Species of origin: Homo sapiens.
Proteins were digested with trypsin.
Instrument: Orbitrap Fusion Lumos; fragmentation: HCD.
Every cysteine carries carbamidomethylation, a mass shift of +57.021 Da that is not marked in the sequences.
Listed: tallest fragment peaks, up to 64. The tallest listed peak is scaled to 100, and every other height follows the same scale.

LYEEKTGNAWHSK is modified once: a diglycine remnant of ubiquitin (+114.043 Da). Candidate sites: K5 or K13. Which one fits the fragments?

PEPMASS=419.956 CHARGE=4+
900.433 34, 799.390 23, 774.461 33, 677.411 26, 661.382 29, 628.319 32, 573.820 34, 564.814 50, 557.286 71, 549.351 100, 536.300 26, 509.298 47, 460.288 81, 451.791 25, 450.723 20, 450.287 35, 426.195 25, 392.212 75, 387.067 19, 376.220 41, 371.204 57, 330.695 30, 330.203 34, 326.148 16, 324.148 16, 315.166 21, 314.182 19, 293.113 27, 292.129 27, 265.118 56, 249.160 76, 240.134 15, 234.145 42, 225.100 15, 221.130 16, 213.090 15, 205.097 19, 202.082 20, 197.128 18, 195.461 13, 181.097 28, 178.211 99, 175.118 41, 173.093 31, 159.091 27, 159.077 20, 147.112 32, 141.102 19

Fits K5, not K13: y2 at 234.145, y3 at 371.204 and y4 at 557.286. K5 bears the modification, and the peptide is LYEEK[GG]TGNAWHSK.

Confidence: 0.99
Fragment matches:
y1 147.112
Imm-W 159.091
y2 234.145
a2 249.160
y3 371.204
y8++ 450.723
y4 557.286
y5 628.319
y7 799.390
y8 900.433